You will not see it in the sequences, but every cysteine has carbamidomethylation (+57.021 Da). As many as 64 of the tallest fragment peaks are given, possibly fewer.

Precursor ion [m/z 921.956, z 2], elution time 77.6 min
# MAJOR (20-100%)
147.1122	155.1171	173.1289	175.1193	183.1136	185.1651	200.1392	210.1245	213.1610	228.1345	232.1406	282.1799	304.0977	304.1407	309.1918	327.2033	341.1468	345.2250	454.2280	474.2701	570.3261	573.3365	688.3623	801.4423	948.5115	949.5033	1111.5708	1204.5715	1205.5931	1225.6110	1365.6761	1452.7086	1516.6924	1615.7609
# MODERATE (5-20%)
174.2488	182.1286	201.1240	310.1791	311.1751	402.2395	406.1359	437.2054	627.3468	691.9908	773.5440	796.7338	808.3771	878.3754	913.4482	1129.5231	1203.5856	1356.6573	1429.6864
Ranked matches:
1) QVVSGM[Oxidation]NYFLDVELGR - 99%
Elemental formula: C81H127N21O26S
Matched intensity: 61%
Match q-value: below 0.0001
Protein match: Cystatin-C (CST3, P01035)
Protein positions: 84-99
Taxon: Bos taurus
Neutral mass: 1841.897 Da
What each peak is: 175.12 = y1; 200.14 = a2; 210.12 = b2-H2O; 228.13 = b2; 232.14 = y2; 309.19 = b3-H2O; 310.18 = b3-NH3; 327.20 = b3; 345.23 = y3; 406.14 = int. SGM[Oxidation]N; 454.23 = b5-NH3; 474.27 = y4; 573.34 = y5; 688.36 = y6; 801.44 = y7; 808.38 = y14(2+); 878.38 = b8-NH3; 913.45 = precursor-NH3(2+); 948.51 = y8; 1111.57 = y9; 1225.61 = y10; 1365.68 = y12-CH4SO; 1429.69 = y12; 1452.71 = y13-CH4SO; 1516.69 = y13; 1615.76 = y14

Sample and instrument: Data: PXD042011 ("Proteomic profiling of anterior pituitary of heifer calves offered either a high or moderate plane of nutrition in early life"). Sample species: Bos taurus. Experimental condition: material: anterior pituitary; time: 21 weeks of age. Cleaved with trypsin. Spectra were acquired by HCD fragmentation; the instrument was Q Exactive HF.